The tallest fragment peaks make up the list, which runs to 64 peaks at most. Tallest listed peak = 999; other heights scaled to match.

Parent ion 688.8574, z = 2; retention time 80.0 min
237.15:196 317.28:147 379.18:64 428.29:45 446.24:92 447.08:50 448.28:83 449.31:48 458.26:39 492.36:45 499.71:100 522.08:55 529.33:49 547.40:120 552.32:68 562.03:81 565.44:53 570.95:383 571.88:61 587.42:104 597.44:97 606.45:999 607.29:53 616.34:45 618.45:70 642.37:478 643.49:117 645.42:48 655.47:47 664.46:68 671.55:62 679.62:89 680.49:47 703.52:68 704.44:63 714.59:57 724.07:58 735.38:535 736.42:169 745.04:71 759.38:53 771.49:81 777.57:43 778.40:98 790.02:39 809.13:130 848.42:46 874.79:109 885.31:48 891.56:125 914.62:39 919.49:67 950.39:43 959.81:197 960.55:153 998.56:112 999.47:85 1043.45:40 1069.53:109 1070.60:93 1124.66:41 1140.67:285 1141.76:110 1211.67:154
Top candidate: ELSQAIENLAAAF - firm, 98%
Elemental formula: C61H97N15O21
Calculated monoisotopic mass: 1375.6983 Da
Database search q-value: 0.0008
Source protein: Aspartate ammonia-lyase (aspA, U1EXG3)
Protein positions: 73-85
Taxon: Cutibacterium granulosum
Observed mass: 1375.700 Da
Specificity: one end was not made by the enzyme
Residues the ladder does not order: E1-Q4
Ion assignments:
m/z 237.15: y(2)
m/z 379.18: y(4)
m/z 492.36: y(5)
m/z 606.45: y(6)
m/z 735.38: y(7)
m/z 848.42: y(8)
m/z 919.49: y(9)
m/z 458.26: b(4)
m/z 529.33: b(5)
m/z 642.37: b(6)
m/z 771.49: b(7)
m/z 998.56: b(9)
m/z 1069.53: b(10)
m/z 1140.67: b(11)
m/z 1211.67: b(12)
m/z 607.29: y(6) 13C
m/z 643.49: b(6) 13C
m/z 736.42: y(7) 13C
m/z 999.47: b(9) 13C
m/z 1070.60: b(10) 13C
m/z 1141.76: b(11) 13C

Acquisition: Derived from Cutibacterium granulosum DSM 20700. enzyme=trypsin. Run on Orbitrap Fusion Lumos, fragmented with CID. Expect fragment mass errors of up to 0.5 m/z.